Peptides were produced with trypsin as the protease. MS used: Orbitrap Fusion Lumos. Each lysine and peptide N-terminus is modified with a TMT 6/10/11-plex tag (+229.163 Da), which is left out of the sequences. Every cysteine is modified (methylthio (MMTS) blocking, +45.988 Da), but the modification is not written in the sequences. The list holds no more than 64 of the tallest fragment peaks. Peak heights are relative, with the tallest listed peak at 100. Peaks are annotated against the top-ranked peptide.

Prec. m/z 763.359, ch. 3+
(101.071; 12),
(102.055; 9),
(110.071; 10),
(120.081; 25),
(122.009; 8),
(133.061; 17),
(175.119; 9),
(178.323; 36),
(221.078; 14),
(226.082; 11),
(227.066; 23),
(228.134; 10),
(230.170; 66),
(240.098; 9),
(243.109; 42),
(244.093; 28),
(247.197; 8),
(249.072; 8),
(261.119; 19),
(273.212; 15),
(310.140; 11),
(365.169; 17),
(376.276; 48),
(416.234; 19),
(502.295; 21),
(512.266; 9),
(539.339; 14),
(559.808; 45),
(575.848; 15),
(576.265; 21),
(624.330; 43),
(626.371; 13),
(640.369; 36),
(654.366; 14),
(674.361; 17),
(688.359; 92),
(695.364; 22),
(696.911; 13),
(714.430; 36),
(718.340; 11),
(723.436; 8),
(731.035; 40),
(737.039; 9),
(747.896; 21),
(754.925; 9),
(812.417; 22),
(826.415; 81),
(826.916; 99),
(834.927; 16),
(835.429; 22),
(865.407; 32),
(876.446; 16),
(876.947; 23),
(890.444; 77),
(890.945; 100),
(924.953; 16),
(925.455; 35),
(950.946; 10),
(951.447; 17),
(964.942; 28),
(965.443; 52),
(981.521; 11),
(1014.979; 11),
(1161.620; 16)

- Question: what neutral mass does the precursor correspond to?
  The value is 2287.055 Da, the product of (m/z − 1.00728) and 3.

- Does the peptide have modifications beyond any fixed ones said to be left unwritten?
  No reportable modification.

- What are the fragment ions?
    133.061 y1 +N
  261.119 y2 +Q
  416.234 b2 +AD
  502.295 b5 2+ +ETK
  559.808 b6 2+ +D
  624.330 b7 2+ +E
  688.359 b8 2+ +Q
  826.415 b10 2+ +FE
  890.444 b11 2+ +Q
  964.942 b12 2+ +C
  243.109 y2-H2O
  244.093 y2-NH3
  273.212 a1
  101.071 immonium Q
  102.055 immonium E
  120.081 immonium F
  230.170 intact tag
  826.916 b10 2+ isotope
  890.945 b11 2+ isotope
  965.443 b12 2+ isotope

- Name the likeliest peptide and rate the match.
  ADETKDEQFEQCVQN (prob. 99%)